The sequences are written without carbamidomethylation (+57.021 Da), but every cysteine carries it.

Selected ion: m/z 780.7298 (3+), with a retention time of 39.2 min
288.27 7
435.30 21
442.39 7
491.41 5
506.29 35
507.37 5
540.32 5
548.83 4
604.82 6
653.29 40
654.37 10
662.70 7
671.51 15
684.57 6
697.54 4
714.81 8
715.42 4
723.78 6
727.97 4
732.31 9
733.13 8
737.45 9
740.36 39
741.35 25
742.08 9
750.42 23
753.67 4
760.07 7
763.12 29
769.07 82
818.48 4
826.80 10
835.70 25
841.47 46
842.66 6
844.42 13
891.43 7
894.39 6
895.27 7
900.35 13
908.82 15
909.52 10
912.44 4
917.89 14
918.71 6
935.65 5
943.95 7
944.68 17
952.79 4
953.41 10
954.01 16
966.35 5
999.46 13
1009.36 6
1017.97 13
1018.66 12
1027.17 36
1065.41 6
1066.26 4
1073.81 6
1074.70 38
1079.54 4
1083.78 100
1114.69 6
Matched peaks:
288.27  y2
435.30  y3
506.29  y4
653.29  y5
740.36  y6
841.47  y7
912.44  y8
999.46  y9
1079.54  b11
540.32  b11^2
671.51  b13^2
750.42  b15^2
844.42  b17^2
917.89  b18^2
953.41  b19^2
1027.17  b20^2
1083.78  b21^2
894.39  y8-18
604.82  b12-18^2
944.68  b19-18^2
1017.97  b20-18^2
1074.70  b21-18^2
507.37  y4+i
654.37  y5+i
842.66  y7+i
Candidates, best first:
1. QTISHLAGSALFDSATSFAM(ox)IR, firm, 99%
PTMs: oxidation on M20
Theoretical neutral mass: 2339.1580 Da
Mass error: +4.1 ppm
Matched intensity: 56%
Bond coverage: 10 of 21
From protein: Succinyl-CoA:3-ketoacid-coenzyme A transferase (Tb11.02.0290, Q386P1)
Protein's organism: Trypanosoma brucei
Order taken from the database: Q1-L11, F12-D13

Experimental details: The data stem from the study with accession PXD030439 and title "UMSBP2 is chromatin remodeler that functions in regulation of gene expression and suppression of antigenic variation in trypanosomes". This sample is of Trypanosoma brucei origin. Sample details: material: cell lysate; treatment: affinity pull-down with TbUMSBP2 bait; extract: high-salt eluate, SDS-PAGE gel band, tryptic digest. Protein digestion was performed with trypsin. Spectra were acquired by CID fragmentation; the instrument was LTQ Orbitrap. Fragments were measured at unit resolution, so match them within 0.5 m/z.